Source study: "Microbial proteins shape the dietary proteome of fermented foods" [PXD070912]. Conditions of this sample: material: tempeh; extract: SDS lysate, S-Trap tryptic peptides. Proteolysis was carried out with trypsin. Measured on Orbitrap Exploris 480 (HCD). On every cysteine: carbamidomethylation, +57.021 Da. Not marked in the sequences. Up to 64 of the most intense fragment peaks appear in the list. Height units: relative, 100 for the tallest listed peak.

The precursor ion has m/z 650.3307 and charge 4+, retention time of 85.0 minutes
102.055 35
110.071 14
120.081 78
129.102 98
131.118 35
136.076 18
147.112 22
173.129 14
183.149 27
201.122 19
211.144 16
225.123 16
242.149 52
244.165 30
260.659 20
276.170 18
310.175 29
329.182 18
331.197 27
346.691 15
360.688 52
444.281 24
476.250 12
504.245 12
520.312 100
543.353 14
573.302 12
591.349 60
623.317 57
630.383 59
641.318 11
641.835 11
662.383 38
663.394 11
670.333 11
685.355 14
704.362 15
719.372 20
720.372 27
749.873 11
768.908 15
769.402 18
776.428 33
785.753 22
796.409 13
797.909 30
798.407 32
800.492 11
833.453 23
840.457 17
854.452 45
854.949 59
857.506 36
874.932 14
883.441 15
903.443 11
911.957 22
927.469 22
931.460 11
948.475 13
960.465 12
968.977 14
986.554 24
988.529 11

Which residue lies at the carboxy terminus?
K = lysine.

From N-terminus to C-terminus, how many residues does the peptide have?
23 residues.

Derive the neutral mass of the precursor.
With 1.00728 as the proton mass, (m/z − 1.00728) × 4 = 2597.294 Da.

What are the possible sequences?
#1 FKAEFPIFDKVDVNGDNAAPLYK | 0.90

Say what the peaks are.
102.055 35 imm(E)
110.071 14 ?
120.081 78 imm(F)
129.102 98 y1-H2O
131.118 35 ?
136.076 18 imm(Y)
147.112 22 y1
173.129 14 ?
183.149 27 PI-CO internal
201.122 19 ?
211.144 16 PI internal
225.123 16 ?
242.149 52 ?
244.165 30 ?
260.659 20 y4++
276.170 18 b2
310.175 29 y2
329.182 18 ?
331.197 27 ?
346.691 15 ?
360.688 52 b6++
444.281 24 ?
476.250 12 b4
504.245 12 ?
520.312 100 y4
543.353 14 ?
573.302 12 ?
591.349 60 y5
623.317 57 b5
630.383 59 ?
641.318 11 ?
641.835 11 ?
662.383 38 y6
663.394 11 ?
670.333 11 ?
685.355 14 ?
704.362 15 ?
719.372 20 b12++
720.372 27 b6
749.873 11 ?
768.908 15 b13++
769.402 18 b13++ isotope
776.428 33 y7
785.753 22 ?
796.409 13 ?
797.909 30 ?
798.407 32 ?
800.492 11 ?
833.453 23 b7
840.457 17 ?
854.452 45 ?
854.949 59 ?
857.506 36 ?
874.932 14 y16-NH3++
883.441 15 y16++
903.443 11 b16-NH3++
911.957 22 b16++
927.469 22 ?
931.460 11 ?
948.475 13 y9
960.465 12 b17-NH3++
968.977 14 b17++
986.554 24 ?
988.529 11 ?
Apparently also in the isolation window: LQSPDDERKQIVTVEGGLSVISPK, charge 4, m/z 649.60; its peaks: 242.149 b2 | 244.165 y2 | 329.182 b3 | 331.197 y3 | 444.281 y4 | 630.383 y6 | 857.506 y9 | 986.554 y10